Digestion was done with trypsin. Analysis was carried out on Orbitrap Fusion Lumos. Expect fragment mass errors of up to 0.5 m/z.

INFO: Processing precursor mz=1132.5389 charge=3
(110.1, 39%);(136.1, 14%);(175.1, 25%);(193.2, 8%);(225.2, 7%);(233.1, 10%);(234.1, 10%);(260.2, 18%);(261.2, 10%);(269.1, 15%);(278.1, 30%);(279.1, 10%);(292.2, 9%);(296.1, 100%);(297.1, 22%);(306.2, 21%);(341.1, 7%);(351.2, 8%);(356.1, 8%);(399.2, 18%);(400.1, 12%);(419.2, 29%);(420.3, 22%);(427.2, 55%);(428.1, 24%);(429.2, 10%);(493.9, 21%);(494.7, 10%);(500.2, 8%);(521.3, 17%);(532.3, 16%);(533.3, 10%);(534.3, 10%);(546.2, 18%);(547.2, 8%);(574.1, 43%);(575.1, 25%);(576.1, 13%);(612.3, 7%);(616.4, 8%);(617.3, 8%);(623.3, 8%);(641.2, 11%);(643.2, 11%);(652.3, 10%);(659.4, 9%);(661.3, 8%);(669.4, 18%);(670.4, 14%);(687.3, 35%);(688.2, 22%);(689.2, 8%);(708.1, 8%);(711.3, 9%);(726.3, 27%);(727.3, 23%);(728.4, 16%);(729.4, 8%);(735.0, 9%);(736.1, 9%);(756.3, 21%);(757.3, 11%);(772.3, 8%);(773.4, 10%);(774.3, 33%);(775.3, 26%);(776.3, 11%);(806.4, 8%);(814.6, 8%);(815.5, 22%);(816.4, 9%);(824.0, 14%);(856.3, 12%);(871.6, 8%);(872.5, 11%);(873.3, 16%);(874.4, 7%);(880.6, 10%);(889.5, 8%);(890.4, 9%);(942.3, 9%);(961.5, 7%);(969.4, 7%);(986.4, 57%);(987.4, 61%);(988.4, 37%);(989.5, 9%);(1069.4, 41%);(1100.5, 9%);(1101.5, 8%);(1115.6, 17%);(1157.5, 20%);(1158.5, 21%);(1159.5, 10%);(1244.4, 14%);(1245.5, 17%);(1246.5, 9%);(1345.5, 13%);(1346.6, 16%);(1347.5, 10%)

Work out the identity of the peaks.
y1 = 175.1 | y2 = 306.2 | y3 = 419.2 | y4 = 532.3 | y5 = 669.4 | y6 = 726.3 | y7 = 889.5 | y9 = 1100.5 | y10 = 1157.5 | y11 = 1244.4 | y17(3+) = 661.3 | b3 = 296.1 | b4 = 427.2 | b5 = 574.1 | b6 = 687.3 | b7 = 774.3 | b9 = 986.4 | b13(2+) = 708.1 | b14(2+) = 773.4 | b15(2+) = 824.0 | b16(2+) = 880.6 | y5-17 = 652.3 | y8-17 = 969.4 | b3-18 = 278.1 | b7-18 = 756.3 | a4 = 399.2 | a5 = 546.2 | y8(2+) or b9(2+) = 493.9 | H immonium = 110.1 | Y immonium = 136.1 | b7-18 13C = 757.3

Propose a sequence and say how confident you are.
* ASHMFLSPDKDGQMTIYQTSGNPYGHIIMR - 99%

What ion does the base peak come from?
At m/z 296.1 the ion is b3, which denotes the first 3 residues (ASH), charge 1+.

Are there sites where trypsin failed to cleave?
1, after K10.